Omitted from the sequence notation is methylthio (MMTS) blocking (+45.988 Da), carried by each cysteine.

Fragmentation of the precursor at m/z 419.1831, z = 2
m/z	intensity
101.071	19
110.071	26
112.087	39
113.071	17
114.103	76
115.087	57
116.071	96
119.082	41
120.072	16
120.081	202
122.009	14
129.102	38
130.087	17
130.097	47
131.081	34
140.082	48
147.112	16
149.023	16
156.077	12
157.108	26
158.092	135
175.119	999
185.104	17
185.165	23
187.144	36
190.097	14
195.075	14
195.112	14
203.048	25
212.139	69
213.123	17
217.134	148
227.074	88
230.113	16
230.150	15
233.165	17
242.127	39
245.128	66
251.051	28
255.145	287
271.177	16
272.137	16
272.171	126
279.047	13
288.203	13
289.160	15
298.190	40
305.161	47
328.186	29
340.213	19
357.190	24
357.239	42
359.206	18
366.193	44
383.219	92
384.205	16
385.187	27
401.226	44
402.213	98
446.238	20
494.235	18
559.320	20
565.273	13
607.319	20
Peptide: CELSSPR (95%)
Chemical formula: C32H56N10O12S2
Precursor mass error: -0.5 ppm
Bond coverage: 5 of 6
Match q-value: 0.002
From protein: Eukaryotic translation initiation factor 4 gamma 3 (EIF4G3, O43432)
Taxon: Homo sapiens
Observed mass: 836.352 Da
Order taken from the database: C1-E2
Ions assigned: 112.087 immonium R-NH3 | 122.009 a1 | 157.108 y1-H2O | 158.092 y1-NH3 | 175.119 y1 | 251.051 a2 | 255.145 y2-NH3 | 272.171 y2 | 279.047 b2 | 359.206 y3 | 446.238 y4 | 559.320 y5

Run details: Source species: Homo sapiens. Sample details: strain: HEK293T; material: whole-cell lysate; extract: none (whole-cell digest); pool: Control-PEROXO and HA-PEROXO cells combined, high pH fractionated. The digest was prepared with trypsin. Source instrument: Q Exactive HF-X.